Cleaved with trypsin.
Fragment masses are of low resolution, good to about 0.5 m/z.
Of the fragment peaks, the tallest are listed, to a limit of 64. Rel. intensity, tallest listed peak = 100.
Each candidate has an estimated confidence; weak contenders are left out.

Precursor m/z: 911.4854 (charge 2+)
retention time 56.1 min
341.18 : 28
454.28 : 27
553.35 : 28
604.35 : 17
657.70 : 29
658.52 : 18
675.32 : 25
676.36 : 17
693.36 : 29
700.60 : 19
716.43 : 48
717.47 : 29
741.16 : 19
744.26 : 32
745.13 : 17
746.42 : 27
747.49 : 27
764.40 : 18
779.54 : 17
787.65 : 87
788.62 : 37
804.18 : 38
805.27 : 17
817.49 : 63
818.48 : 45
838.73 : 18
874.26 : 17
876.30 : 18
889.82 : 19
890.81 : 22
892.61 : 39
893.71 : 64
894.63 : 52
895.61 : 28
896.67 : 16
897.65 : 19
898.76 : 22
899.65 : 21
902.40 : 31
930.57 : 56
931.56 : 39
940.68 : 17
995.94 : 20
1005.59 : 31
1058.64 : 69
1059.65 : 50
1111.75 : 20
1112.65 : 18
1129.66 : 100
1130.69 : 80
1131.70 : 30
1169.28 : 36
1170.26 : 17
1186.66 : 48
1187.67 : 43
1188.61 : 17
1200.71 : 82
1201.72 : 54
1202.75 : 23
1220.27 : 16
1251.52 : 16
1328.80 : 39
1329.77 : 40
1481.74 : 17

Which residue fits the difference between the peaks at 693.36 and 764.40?
Spacing 71.04 -> alanine (A), residue mass 71.04.

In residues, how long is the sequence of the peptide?
Its length is 17 residues.

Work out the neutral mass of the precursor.
It is 1820.956 Da, since (m/z − 1.00728) × 2 gives that value.

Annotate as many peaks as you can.
341.18 is y3; 454.28 is y4; 553.35 is y5; 604.35 is b6-H2O; 675.32 is b7-H2O; 693.36 is b7; 700.60 is y13++; 716.43 is y6; 717.47 is y6 isotope; 744.26 is y14++; 746.42 is b8-H2O; 764.40 is b8; 787.65 is y15++; 817.49 is y7; 902.40 is precursor-H2O++; 930.57 is y8; 931.56 is y8 isotope; 1005.59 is b10; 1058.64 is y9; 1059.65 is y9 isotope; 1111.75 is y10-H2O; 1129.66 is y10; 1130.69 is y10 isotope; 1200.71 is y11; 1201.72 is y11 isotope; 1328.80 is y12; 1329.77 is y12 isotope; 1481.74 is b14

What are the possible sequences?
TFSSAQAAQLTYVIGHK
Certainty: near certain, 99%

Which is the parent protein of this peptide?
Immunogenic secreted protein (NCTC9828_00798, A0AB74H3F2, Streptococcus agalactiae), residues 496 to 512 (shared; other genes: 3).